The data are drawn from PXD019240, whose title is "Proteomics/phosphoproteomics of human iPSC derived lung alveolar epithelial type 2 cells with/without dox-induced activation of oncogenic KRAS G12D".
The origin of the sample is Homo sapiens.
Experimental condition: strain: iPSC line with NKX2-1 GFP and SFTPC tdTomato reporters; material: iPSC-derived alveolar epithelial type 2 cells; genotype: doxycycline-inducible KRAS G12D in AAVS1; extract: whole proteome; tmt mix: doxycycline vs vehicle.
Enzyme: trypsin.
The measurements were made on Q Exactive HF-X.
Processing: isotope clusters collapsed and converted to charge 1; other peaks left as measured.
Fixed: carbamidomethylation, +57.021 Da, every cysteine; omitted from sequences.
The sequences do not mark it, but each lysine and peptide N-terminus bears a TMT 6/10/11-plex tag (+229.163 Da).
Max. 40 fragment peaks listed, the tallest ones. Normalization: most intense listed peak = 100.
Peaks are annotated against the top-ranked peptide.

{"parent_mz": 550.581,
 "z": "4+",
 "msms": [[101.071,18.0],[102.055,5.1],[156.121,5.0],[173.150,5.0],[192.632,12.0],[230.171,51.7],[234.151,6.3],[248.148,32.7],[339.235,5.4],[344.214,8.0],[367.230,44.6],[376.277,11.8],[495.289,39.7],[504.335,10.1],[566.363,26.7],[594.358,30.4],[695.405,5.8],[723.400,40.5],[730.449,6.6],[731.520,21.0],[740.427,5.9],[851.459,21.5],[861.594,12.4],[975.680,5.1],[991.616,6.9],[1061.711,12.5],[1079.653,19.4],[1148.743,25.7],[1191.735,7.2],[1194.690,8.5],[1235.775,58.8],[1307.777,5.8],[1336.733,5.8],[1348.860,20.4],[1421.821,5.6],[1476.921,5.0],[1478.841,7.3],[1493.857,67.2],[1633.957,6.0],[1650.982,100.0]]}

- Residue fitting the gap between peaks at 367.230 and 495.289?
  Observed difference: 128.059. Matching residue: glutamine (Q). Residue mass: 128.059.

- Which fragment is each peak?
  imm(Q) (101.071), imm(E) (102.055), whole tag (230.171), b2²⁺ (248.148), a1 (339.235), b1 (367.230), y1 (376.277), b2 (495.289), y2 (504.335), a3 (566.363), b3 (594.358), a4 (695.405), b4 (723.400), y9-NH3²⁺ (730.449), b5 (851.459), y3 (861.594), y5 (1061.711), y6 (1148.743), y7 (1235.775), y8 (1348.860), y9 (1476.921)

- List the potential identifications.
  HQVEQLSSSLKQK [99%]